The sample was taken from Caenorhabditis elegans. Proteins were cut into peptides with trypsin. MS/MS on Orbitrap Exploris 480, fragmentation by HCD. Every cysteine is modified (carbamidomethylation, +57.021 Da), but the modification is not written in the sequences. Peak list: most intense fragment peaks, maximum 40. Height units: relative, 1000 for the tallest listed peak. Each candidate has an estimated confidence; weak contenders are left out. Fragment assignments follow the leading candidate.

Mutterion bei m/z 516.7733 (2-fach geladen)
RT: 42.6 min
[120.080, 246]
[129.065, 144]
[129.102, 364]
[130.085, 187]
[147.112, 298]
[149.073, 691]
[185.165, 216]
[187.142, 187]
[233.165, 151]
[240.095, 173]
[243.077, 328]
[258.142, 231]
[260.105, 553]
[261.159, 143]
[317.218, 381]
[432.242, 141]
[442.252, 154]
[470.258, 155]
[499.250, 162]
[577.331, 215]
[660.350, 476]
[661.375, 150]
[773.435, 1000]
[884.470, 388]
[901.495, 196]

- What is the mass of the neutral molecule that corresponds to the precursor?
  Neutral mass: 1031.532 Da; formula: (m/z − 1.00728) × 2.

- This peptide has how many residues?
  Residues: 9.

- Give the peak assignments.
  129.102 is y1-H2O | 130.085 is y1-NH3 | 147.112 is y1 | 243.077 is b2-NH3 | 260.105 is b2 | 317.218 is y3 | 432.242 is y4 | 470.258 is int(QLDI) | 660.350 is y6 | 773.435 is y7 | 884.470 is y8-NH3 | 901.495 is y8

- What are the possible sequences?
  MQLDIDGLK [near certain]